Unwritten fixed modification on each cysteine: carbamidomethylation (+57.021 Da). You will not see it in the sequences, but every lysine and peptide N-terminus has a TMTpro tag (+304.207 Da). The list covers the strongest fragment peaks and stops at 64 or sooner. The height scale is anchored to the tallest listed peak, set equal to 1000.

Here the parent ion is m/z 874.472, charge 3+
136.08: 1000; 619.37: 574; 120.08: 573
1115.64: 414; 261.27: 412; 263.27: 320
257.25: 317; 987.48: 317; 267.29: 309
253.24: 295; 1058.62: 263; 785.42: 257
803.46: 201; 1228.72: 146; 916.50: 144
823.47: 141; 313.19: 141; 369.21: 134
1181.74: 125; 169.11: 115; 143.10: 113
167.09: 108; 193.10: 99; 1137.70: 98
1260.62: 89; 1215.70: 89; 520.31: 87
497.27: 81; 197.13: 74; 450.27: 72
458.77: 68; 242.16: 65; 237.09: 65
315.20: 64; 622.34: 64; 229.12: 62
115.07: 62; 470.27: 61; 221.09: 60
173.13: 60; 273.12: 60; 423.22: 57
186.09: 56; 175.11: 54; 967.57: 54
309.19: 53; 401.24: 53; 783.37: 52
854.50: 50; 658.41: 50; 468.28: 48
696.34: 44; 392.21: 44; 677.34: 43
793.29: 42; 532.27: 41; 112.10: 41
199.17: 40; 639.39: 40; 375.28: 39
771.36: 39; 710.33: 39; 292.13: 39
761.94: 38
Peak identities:
- y3 +YQL, 423.22
- y7, 771.36
- b3 +AGS, 520.31
- b4 +V, 619.37
- b6 +PS, 803.46
- b9 +LAA, 1058.62
- b10 +G, 1115.64
- b11 +L, 1228.72
- int. LAAG, 313.19
- int. PSLA, 369.21
- int. PSLAAG, 497.27
- Imm-F, 120.08
- Imm-Y, 136.08
Sequences that fit:
- AGSVPSLAAGLFFGSLAGYGAYQL - highly likely, 85%
- other - less likely, 15%
Elemental formula: C117[13C]7H186N26[15N]2O34; Monoisotopic mass: 2620.3862 Da; Observed mass: 2620.394 Da; Peptide ends: one end was not made by the enzyme; Stretches of unproven order: A1-S3, P5-S6, L7-A9, F12-A17, G18-A21, Y22-L24

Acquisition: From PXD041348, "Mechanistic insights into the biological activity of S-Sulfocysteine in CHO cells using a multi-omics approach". This sample is of Cricetulus griseus origin. Sample conditions: run type: fraction series; strain: CHO-K1 GS; material: cells; extract: tryptic peptides, high pH reversed-phase fraction; fraction: fraction 4. Enzyme: trypsin. Run on timsTOF Pro.